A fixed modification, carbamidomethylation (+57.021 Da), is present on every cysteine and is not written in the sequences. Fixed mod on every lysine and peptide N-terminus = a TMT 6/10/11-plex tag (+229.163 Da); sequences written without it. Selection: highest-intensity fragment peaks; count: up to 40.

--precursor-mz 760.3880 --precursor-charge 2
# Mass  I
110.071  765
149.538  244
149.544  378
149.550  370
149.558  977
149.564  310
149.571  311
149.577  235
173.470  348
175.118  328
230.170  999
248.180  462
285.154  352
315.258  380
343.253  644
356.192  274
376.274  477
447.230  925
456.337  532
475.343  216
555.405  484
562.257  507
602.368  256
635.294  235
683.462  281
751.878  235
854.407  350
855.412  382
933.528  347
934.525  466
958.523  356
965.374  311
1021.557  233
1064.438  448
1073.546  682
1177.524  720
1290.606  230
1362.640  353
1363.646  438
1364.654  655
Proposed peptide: ILVQCDDGSQR - 99%
Modified residues: only the fixed ones; Precursor error: -3.2 ppm; Explained intensity: 45%; Bonds covered: 7 of 10; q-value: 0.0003; Species: Chaetomium thermophilum; Stretches of unproven order: C5-D6, G8-Q10
Marked peaks: tag ion at 230.170; y(4) at 447.230; y(10) at 1177.524; b(7) at 1073.546; b(1) at 343.253; b(2) at 456.337; y(5) at 562.257; b(3) at 555.405; y(9) at 1064.438; a(1) at 315.258; b(6) at 958.523; y(1) at 175.118; y(8) at 965.374; b(4) at 683.462; p-NH3 2+ at 751.878

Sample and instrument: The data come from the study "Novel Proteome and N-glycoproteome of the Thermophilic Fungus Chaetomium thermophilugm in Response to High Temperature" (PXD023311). Source organism: Thermochaetoides thermophila. Experimental condition: strain: CGMCC 3.17990; material: mycelium; medium: CCM medium; time: 3 days growth; temperature: 30, 50 and 55 °C mixed in one TMT set; fraction: 13. The protease here was trypsin. Precursors were fragmented using HCD; instrument: Q Exactive Plus.